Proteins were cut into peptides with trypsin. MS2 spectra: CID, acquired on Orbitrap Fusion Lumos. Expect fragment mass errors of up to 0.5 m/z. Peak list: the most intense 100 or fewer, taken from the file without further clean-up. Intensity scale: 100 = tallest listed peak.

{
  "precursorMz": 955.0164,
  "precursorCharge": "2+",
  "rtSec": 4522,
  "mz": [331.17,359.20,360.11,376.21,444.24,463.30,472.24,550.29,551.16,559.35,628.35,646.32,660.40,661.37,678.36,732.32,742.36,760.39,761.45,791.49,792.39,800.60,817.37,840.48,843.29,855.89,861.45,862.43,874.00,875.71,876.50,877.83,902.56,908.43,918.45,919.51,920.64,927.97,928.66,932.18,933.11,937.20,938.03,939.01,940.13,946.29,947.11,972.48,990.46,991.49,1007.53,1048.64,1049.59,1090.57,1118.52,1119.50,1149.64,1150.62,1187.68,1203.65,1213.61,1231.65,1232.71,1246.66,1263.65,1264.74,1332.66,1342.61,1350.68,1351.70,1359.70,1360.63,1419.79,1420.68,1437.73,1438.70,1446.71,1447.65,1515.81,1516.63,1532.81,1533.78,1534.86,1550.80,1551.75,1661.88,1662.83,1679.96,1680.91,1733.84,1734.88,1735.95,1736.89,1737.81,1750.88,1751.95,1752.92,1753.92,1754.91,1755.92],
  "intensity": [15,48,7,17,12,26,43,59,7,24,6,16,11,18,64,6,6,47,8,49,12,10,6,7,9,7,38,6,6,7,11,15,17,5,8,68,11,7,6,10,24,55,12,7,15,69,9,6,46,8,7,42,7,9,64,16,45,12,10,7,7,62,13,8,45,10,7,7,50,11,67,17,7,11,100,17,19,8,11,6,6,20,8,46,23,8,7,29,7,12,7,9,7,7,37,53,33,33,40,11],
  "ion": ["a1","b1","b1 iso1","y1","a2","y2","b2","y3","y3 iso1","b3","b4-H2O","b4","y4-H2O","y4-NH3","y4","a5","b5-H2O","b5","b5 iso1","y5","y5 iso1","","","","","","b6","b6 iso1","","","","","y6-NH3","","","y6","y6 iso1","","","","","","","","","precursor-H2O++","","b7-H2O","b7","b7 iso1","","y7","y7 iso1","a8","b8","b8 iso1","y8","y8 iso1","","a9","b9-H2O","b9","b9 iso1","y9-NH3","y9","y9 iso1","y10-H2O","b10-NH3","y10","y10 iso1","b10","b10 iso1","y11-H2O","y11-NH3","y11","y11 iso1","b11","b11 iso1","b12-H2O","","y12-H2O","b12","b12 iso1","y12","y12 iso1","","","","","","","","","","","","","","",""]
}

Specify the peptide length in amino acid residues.
13 residues long.

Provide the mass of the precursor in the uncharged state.
Multiplying (m/z − 1.00728) by 2 gives a neutral mass of 1908.018 Da.

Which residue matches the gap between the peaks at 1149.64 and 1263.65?
The peaks are 114.01 apart, matching asparagine (N) with residue mass 114.04.

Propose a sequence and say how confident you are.
[TMT6plex]-EISSNTEQLQSSK[TMT6plex]
Confidence: 0.99

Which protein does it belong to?
Keratin, type I cytoskeletal 12 (Krt12, Q64291), residues 323 to 335.

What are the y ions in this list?
y1, y2, y3, y4, y5, y6, y7, y8, y9, y10, y11 and y12.